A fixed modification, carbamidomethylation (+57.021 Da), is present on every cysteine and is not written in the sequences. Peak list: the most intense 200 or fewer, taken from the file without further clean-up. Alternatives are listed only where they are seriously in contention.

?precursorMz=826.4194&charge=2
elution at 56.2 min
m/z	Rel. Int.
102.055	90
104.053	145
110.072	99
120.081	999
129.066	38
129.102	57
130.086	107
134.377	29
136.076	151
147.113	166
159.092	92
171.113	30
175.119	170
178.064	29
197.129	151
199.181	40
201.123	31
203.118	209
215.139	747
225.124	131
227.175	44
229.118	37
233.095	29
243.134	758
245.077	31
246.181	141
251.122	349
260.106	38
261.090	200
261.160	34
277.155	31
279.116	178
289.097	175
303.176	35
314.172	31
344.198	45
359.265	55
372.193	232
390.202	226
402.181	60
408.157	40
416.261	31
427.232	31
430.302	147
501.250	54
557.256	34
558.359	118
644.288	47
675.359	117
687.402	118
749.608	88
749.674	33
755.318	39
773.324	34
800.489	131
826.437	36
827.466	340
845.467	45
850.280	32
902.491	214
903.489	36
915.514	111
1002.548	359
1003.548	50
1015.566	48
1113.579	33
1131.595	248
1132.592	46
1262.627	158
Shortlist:
1. ELFMESDLEQALVK	99%
Monoisotopic mass: 1650.8175 Da
Error: +4.1 ppm
Backbone bonds with an ion: 12 of 13
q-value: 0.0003
Assignments:
  147.113 y1
  246.181 y2
  359.265 y3
  430.302 y4
  558.359 y5
  687.402 y6
  800.489 y7
  915.514 y8
  1002.548 y9
  1131.595 y10
  1262.627 y11
  243.134 b2
  390.202 b3
  129.102 y1-H2O
  130.086 y1-NH3
  1113.579 y10-H2O
  225.124 b2-H2O
  372.193 b3-H2O
  102.055 a1
  215.139 a2
  201.123 int DL-CO
  229.118 int DL
  233.095 int ME-CO
  251.122 int FM-CO
  261.090 int ME
  261.160 int LF
  279.116 int FM
  408.157 int FME
  104.053 Imm-M
  120.081 Imm-F
  1003.548 y9 M+1
  1132.592 y10 M+1

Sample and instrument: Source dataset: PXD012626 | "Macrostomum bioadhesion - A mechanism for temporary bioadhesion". The material is from Macrostomum lignano. Proteolysis: trypsin. Instrument: Q Exactive, HCD.